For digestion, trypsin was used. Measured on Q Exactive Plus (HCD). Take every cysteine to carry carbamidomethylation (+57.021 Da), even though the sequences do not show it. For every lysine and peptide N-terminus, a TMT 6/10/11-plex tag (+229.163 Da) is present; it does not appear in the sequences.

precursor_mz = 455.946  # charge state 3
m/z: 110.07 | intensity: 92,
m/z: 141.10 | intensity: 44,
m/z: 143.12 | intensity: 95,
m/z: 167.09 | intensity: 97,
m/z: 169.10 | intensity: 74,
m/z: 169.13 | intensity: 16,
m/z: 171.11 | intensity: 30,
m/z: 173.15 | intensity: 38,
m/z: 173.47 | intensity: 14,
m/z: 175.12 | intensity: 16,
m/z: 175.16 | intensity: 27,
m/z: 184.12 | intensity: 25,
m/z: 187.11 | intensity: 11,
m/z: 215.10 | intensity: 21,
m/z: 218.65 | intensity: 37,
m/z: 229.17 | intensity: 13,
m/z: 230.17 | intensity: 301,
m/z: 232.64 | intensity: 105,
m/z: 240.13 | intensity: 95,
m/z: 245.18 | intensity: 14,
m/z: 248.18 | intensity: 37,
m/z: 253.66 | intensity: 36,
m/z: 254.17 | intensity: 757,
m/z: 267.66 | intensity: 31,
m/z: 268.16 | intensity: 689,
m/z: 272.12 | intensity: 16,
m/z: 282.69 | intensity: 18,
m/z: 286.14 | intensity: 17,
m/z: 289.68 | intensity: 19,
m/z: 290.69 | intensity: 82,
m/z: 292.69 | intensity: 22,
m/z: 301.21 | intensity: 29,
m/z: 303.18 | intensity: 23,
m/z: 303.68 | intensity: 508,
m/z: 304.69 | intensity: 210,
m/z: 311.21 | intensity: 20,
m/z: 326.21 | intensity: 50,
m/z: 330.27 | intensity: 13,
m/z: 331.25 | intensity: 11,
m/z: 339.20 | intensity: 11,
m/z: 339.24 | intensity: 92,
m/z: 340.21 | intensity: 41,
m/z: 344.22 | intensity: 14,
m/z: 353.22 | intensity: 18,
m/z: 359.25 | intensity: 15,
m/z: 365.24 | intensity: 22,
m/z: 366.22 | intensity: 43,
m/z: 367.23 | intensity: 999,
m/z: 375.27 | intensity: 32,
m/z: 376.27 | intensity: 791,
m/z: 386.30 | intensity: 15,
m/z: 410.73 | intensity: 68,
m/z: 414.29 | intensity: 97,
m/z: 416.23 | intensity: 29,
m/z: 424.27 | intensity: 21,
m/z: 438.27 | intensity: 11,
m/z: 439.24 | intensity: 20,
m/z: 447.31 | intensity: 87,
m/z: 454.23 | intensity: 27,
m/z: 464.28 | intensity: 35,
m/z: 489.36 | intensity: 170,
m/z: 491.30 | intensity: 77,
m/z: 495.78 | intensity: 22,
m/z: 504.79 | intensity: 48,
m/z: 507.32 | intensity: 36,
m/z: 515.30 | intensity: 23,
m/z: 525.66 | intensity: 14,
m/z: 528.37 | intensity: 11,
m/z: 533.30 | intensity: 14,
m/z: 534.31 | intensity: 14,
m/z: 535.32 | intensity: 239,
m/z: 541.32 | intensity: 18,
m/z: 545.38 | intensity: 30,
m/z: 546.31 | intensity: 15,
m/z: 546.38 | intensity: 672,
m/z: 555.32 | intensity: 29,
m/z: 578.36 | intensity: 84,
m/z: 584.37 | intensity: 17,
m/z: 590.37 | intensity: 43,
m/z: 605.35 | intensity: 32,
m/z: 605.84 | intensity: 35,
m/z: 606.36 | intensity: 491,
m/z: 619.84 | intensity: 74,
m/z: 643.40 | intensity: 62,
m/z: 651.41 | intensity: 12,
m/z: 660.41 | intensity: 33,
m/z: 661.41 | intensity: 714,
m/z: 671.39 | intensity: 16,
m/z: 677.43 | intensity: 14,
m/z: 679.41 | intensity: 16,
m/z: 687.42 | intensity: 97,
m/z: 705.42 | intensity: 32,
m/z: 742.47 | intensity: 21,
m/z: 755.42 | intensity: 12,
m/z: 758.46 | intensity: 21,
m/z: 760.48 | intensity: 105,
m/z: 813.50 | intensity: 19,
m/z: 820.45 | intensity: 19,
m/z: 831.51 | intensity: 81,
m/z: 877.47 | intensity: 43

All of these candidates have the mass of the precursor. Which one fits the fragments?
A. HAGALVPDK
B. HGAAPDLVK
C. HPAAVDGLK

C, sequence HPAAVDGLK. Compare the matched b and y ions: 10 for A, 4 for B and 22 for C.

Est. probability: 99%
Peak labels: immonium H = 110.07 | PA-CO internal = 141.10 | AV-CO internal = 143.12 | PA internal = 169.10 | AV internal = 171.11 | b1++ = 184.12 | VD-CO internal = 187.11 | VD internal = 215.10 | tag ion = 230.17 | b2++ = 232.64 | PAA internal = 240.13 | y2++ = 245.18 | b3++ = 268.16 | VDG internal = 272.12 | AVD internal = 286.14 | b4++ = 303.68 | PAAV internal = 339.20 | a1 = 339.24 | b5++ = 353.22 | y1-NH3 = 359.25 | b1 = 367.23 | y1 = 376.27 | b6++ = 410.73 | b7++ = 439.24 | PAAVD internal = 454.23 | b2 = 464.28 | y2 = 489.36 | y8-H2O++ = 491.30 | b8++ = 495.78 | a3 = 507.32 | y3-H2O = 528.37 | b3 = 535.32 | y3 = 546.38 | a4 = 578.36 | b4 = 606.36 | y4-H2O = 643.40 | y4 = 661.41 | a5 = 677.43 | b5 = 705.42 | y5-H2O = 742.47 | y5 = 760.48 | y6-H2O = 813.50 | b6 = 820.45 | y6 = 831.51 | b7 = 877.47